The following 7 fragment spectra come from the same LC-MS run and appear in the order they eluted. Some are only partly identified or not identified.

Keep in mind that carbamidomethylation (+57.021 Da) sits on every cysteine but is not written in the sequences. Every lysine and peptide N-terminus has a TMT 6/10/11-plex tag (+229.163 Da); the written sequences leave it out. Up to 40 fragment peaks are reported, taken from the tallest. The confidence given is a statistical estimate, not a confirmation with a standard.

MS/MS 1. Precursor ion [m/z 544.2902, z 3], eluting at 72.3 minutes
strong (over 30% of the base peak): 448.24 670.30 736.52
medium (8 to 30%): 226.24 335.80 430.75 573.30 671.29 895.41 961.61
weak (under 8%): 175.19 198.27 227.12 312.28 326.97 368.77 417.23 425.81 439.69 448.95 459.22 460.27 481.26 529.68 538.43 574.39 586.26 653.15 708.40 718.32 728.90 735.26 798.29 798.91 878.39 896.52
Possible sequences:
1) TELYPQPNFHR - 99%
Fragment assignments: {"335.80": "y(5)++", "368.77": "b(4)++", "417.23": "b(5)++", "448.24": "y(7)++", "460.27": "b(2)+", "481.26": "b(6)++", "573.30": "y(4)+ or b(3)+", "670.30": "y(5)+", "671.29": "y(5)+ iso1", "736.52": "b(4)+", "878.39": "y(7)-NH3+", "895.41": "y(7)+", "896.52": "y(7)+ iso1", "961.61": "b(6)+"}

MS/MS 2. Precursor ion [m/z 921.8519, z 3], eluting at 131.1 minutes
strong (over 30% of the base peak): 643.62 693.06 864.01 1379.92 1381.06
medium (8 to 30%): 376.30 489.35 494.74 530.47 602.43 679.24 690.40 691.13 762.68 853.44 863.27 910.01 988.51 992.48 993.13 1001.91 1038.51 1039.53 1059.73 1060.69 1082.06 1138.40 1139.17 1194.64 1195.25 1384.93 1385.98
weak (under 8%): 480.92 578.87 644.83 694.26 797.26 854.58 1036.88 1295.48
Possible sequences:
1) KVNGMAPEVPEDIYCLIK - 99%
Fragment assignments: {"376.30": "y(1)+", "489.35": "y(2)+", "494.74": "b(5)++", "530.47": "b(6)++", "578.87": "b(7)++", "602.43": "y(3)+", "643.62": "b(8)++", "690.40": "y(9)++", "693.06": "b(9)++", "762.68": "y(4)+", "797.26": "b(11)-H2O++", "853.44": "y(12)++", "988.51": "b(5)+", "1001.91": "b(14)++", "1038.51": "y(6)+", "1059.73": "b(6)+", "1060.69": "b(6)+ iso1", "1138.40": "b(16)++", "1194.64": "b(17)++", "1379.92": "y(9)+", "1384.93": "b(9)+", "1385.98": "b(9)+ iso1"}

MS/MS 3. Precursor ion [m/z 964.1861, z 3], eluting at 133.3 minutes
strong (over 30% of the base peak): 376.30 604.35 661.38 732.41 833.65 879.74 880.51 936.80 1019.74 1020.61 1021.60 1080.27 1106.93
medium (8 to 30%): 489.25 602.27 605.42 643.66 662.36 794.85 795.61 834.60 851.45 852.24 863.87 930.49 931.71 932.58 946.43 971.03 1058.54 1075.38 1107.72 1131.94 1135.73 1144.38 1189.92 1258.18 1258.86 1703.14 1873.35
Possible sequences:
1) DGTVTNIQTGAN[Deamidated]DALGISVTAGDLK - 75%
2) DGTVTNIQ[Deamidated]TGANDALGISVTAGDLK - 10%
3) DGTVTN[Deamidated]IQTGANDALGISVTAGDLK - 5%
The site of the modification is ambiguous.
Fragment assignments (first sequence): {"376.30": "y(1)+", "489.25": "y(2)+", "602.27": "b(4)+", "604.35": "y(3)+", "605.42": "y(3)+ iso1", "661.38": "y(4)+", "662.36": "y(4)+ iso1", "732.41": "y(5)+", "794.85": "b(14)++", "833.65": "y(6)+", "834.60": "y(6)+ iso1", "851.45": "b(15)++", "879.74": "b(16)++", "930.49": "b(7)+", "932.58": "y(7)+", "936.80": "b(17)++", "971.03": "b(18)-H2O++", "1019.74": "y(8)+", "1058.54": "b(8)+", "1080.27": "b(20)++", "1144.38": "b(22)++", "1258.18": "b(24)++"}

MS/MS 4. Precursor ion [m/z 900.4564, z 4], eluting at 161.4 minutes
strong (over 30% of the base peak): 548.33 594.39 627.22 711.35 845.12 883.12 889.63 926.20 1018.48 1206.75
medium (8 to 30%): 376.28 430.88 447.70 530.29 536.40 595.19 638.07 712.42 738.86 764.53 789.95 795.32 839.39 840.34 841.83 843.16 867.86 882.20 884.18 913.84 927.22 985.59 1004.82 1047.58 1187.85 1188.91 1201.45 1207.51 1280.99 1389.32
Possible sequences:
1) LVANPSTQFPADVEQEANETFQELYN[Deamidated]GK - 60%
Fragment assignments: {"376.28": "y(1)+", "530.29": "y(3)-H2O+", "548.33": "y(3)+", "594.39": "b(9)++", "711.35": "y(4)+", "712.42": "y(4)+ iso1", "913.84": "b(15)++", "1206.75": "y(19)++"}

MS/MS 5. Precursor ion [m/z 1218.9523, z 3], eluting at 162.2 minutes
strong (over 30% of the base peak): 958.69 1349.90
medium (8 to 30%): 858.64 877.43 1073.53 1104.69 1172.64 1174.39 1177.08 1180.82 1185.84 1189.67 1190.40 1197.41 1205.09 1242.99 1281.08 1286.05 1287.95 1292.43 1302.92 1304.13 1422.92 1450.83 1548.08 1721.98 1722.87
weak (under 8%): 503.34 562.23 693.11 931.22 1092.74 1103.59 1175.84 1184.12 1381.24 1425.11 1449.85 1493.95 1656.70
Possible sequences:
1) DSPYGQQLAIFGTNPTEIAHLVDPLAN[Deamidated]QVCR - 75%
2) DSPYGQQLAIFGTNPTEIAHLVDPLANQ[Deamidated]VCR - 10%
The site of the modification is ambiguous.
Fragment assignments (first sequence): {"503.34": "b(7)++", "562.23": "y(4)+", "877.43": "b(6)+", "958.69": "y(8)+", "1073.53": "y(9)+", "1103.59": "y(20)++", "1104.69": "y(30)+++", "1172.64": "y(10)+", "1177.08": "y(21)++ or b(20)-H2O++", "1185.84": "b(20)++", "1189.67": "b(9)+", "1302.92": "b(10)+", "1422.92": "y(12)+", "1449.85": "b(11)+", "1493.95": "y(13)+", "1721.98": "b(14)+"}

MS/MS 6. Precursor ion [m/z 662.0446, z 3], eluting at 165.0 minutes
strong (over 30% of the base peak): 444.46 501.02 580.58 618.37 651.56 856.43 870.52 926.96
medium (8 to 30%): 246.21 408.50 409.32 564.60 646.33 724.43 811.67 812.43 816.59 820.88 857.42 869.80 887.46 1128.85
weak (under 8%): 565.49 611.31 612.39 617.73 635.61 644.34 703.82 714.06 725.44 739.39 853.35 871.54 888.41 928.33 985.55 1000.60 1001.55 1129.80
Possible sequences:
1) SASDLLALQPAETLVIN - 90%
Fragment assignments: {"246.21": "y(2)+", "444.46": "b(7)++", "501.02": "b(8)++", "811.67": "b(14)-H2O++", "816.59": "b(6)+", "820.88": "b(14)++", "856.43": "y(8)+", "857.42": "y(8)+ iso1", "887.46": "b(7)+", "888.41": "b(7)+ iso1", "926.96": "b(16)++", "1000.60": "b(8)+", "1128.85": "b(9)+", "1129.80": "b(9)+ iso1"}

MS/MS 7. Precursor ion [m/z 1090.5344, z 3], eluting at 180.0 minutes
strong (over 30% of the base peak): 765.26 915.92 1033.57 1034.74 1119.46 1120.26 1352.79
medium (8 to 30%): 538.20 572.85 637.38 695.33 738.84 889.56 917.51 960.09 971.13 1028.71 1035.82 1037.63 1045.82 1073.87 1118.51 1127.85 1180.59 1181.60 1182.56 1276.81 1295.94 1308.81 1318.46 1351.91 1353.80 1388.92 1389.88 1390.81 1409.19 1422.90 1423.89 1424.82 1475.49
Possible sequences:
1) AVWDGTDAVMLSAETAAGNFPVEAVTMMR - 90%
Fragment assignments: {"538.20": "y(4)+", "572.85": "b(9)++", "637.38": "y(5)+", "960.09": "b(17)++", "1033.57": "y(9)+", "1045.82": "b(19)++", "1119.46": "b(20)++", "1180.59": "y(10)+", "1181.60": "y(10)+ iso1"}

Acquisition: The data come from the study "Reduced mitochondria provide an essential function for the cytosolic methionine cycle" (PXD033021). The sample analysed here came from Paratrimastix pyriformis. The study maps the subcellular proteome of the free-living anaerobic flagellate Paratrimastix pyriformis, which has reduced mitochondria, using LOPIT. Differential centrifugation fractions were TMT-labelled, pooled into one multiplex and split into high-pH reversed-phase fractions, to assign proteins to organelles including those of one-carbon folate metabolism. The sample was digested using trypsin. Which instrument and fragmentation? Orbitrap Fusion and CID. Fragment m/z values are accurate only to about 0.5.